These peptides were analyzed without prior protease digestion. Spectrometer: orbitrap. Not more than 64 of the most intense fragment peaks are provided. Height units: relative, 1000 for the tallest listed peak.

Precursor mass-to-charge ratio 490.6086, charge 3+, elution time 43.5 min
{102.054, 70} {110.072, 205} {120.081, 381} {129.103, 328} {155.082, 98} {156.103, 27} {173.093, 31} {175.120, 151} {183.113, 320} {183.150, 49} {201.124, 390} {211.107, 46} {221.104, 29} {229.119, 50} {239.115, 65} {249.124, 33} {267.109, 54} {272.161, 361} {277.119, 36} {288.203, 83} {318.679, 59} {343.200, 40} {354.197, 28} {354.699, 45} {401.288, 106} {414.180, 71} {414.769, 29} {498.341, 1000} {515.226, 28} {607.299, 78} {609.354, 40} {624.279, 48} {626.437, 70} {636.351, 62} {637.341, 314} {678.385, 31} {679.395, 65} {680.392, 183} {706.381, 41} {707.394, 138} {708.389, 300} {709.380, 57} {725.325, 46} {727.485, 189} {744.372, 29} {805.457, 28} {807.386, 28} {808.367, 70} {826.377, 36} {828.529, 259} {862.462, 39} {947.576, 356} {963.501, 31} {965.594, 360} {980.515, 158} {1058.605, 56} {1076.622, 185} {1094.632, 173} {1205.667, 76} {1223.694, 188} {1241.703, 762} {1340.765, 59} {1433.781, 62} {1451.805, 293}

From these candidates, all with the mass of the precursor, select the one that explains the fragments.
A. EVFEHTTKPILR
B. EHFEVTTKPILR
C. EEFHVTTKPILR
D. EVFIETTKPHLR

Select A (EVFEHTTKPILR).

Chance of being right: 99%
Annotation: 102.054 a1 | 110.072 imm H | 120.081 imm F | 175.120 y1 | 201.124 a2 | 211.107 b2-H2O | 221.104 HT-H2O internal | 229.119 b2 | 239.115 HT internal | 249.124 FE-CO internal | 267.109 EH internal | 277.119 FE internal | 288.203 y2 | 401.288 y3 | 414.180 FEH internal | 414.769 y7 2+ | 498.341 y4 | 515.226 FEHT internal | 624.279 b5-H2O | 626.437 y5 | 725.325 b6-H2O | 727.485 y6 | 826.377 b7-H2O | 828.529 y7 | 947.576 y8-H2O | 965.594 y8 | 1076.622 y9-H2O | 1094.632 y9 | 1223.694 y10-H2O | 1241.703 y10 | 1340.765 y11